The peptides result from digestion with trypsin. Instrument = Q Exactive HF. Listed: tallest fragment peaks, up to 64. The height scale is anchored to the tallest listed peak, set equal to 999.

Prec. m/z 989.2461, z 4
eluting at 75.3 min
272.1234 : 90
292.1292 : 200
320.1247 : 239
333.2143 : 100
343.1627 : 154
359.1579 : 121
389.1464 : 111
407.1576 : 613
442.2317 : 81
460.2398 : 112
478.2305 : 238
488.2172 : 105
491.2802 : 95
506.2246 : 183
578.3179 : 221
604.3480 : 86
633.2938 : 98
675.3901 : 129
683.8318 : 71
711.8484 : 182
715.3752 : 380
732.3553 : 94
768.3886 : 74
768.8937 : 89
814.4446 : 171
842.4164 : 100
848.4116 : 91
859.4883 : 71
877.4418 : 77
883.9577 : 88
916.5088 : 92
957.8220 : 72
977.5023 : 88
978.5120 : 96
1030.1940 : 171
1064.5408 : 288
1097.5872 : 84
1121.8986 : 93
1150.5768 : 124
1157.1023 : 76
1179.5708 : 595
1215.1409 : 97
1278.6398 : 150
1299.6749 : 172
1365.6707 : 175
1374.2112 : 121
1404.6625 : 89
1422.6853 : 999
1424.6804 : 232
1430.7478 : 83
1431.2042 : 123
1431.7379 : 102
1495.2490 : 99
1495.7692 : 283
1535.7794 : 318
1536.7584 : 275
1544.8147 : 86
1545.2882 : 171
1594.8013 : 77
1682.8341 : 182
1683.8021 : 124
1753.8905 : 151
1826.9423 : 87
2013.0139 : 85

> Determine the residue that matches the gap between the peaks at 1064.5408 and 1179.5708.
Taking the difference yields 115.0300, in agreement with aspartate (D), residue mass 115.0269.

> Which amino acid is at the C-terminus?
Lysine [K].

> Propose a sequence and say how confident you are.
SFGDVSSSVVEDFGLAYKQLAAFIGSVDSYVHSSASVK - firm

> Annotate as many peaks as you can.
* 272.1234 = internal GDV
* 292.1292 = b3
* 320.1247 = internal FGD
* 333.2143 = y3
* 359.1579 = internal GDVS
* 389.1464 = b4-18
* 407.1576 = b4
* 478.2305 = a5
* 488.2172 = b5-18
* 491.2802 = y5
* 506.2246 = b5
* 578.3179 = y6
* 711.8484 = y14(2+)
* 715.3752 = y7
* 768.3886 = y15(2+)
* 768.8937 = y15(2+) isotope
* 814.4446 = y8
* 877.4418 = y17(2+)
* 977.5023 = y9
* 978.5120 = y9 isotope
* 1030.1940 = y29(3+)
* 1064.5408 = y10
* 1097.5872 = y21(2+)
* 1179.5708 = y11
* 1278.6398 = y12
* 1299.6749 = y25(2+)
* 1365.6707 = y13
* 1404.6625 = y14-18
* 1422.6853 = y14
* 1430.7478 = y27(2+)
* 1495.2490 = y28(2+)
* 1535.7794 = y15
* 1544.8147 = y29(2+)
* 1682.8341 = y16
* 1753.8905 = y17

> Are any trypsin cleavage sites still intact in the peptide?
Cleavage did not occur after K18; the total is 1.

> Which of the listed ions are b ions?
b3, b4 and b5.

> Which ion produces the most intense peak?
m/z 1422.6853 is assigned as y14, that is, the last 14 residues (GSVDSYVHSSASVK), charge 1+.

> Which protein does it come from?
Vitellogenin A (VgA, A0A1L5LBJ0, Locusta migratoria), residues 271 to 308.